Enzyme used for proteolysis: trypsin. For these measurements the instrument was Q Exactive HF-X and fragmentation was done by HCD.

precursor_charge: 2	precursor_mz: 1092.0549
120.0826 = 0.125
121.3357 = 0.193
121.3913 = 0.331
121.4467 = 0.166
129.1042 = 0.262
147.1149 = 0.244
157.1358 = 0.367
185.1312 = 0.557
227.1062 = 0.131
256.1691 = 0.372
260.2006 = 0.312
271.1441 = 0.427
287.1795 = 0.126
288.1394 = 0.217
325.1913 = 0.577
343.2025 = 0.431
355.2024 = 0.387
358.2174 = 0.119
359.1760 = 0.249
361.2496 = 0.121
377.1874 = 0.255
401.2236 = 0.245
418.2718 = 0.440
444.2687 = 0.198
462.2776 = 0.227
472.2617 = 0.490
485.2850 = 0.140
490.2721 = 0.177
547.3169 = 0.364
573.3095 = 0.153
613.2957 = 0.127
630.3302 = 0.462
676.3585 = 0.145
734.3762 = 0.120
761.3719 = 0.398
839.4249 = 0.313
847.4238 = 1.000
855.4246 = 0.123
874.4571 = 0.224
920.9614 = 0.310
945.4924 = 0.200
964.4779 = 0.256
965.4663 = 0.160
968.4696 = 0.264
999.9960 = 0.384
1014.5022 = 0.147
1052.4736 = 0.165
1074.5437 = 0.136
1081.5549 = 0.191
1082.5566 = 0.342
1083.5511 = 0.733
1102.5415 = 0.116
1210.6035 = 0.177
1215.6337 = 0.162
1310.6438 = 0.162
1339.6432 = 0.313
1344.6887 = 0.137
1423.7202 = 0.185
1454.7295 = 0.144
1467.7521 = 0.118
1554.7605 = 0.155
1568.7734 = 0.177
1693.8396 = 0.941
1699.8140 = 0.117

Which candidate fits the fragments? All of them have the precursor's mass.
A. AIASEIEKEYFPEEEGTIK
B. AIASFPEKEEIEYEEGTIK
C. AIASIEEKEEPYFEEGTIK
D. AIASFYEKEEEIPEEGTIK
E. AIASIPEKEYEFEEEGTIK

The peptide is AIASFPEKEEIEYEEGTIK (B).

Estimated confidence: 0.99
Assignments: 120.0826 is Imm-F | 129.1042 is y1-H2O+ | 147.1149 is y1+ | 157.1358 is a2+ | 185.1312 is b2+ | 227.1062 is int PE | 256.1691 is b3+ | 260.2006 is y2+ | 325.1913 is b4-H2O+ | 343.2025 is b4+ | 355.2024 is int PEK | 361.2496 is y3+ | 418.2718 is y4+ | 462.2776 is a5+ | 472.2617 is b5-H2O+ | 490.2721 is b5+ | 547.3169 is y5+ | 613.2957 is int PEKEE | 676.3585 is y6+ | 734.3762 is y12++ | 839.4249 is y7+ | 847.4238 is y14++ | 920.9614 is y15++ | 964.4779 is y16++ | 968.4696 is y8+ | 999.9960 is y17++ | 1081.5549 is y9+ | 1083.5511 is precursor-NH3++ | 1210.6035 is y10+ | 1215.6337 is b11+ | 1339.6432 is y11+ | 1344.6887 is b12+ | 1467.7521 is y12+ | 1693.8396 is y14+